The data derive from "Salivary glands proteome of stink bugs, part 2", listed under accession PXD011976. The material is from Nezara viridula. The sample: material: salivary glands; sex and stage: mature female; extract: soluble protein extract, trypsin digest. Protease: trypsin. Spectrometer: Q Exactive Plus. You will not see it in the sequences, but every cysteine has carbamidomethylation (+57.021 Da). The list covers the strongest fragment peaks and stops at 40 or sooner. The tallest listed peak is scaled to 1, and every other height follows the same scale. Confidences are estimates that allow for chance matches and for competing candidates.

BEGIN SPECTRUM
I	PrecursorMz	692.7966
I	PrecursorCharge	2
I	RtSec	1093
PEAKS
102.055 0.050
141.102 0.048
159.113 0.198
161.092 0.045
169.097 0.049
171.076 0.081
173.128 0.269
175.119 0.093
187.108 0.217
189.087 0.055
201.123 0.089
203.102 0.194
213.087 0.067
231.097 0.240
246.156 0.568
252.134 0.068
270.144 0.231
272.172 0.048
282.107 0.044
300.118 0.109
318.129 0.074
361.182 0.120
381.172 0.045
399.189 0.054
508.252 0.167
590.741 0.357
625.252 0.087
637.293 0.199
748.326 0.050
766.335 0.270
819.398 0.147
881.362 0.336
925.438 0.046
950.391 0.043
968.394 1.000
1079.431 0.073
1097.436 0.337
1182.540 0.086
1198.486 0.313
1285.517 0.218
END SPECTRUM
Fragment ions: 102.06: imm. E, 159.11: a2, 161.09: int. ST-CO, 169.10: b2-H2O, 171.08: int. ST-H2O, 175.12: y1, 187.11: b2, 189.09: int. ST, 203.10: int. TE-CO, 213.09: int. TE-H2O, 231.10: int. TE, 246.16: y2, 270.14: b3-H2O, 300.12: int. STE-H2O, 318.13: int. STE, 361.18: y3, 399.19: b4-H2O, 508.25: y4, 590.74: y10-H2O 2+, 637.29: y5, 748.33: y6-H2O, 766.34: y6, 881.36: y7, 950.39: y8-H2O, 968.39: y8, 1079.43: y9-H2O, 1097.44: y9, 1198.49: y10, 1285.52: y11
Proposed sequence: VSTESDEEFDAR
Reliability: confident, 99%
Alternative assignments: none close
Modified residues: none
Precursor error: -0.3 ppm
Backbone bonds with an ion: 11 of 11
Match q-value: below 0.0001
Order not fixed by the main ion series: none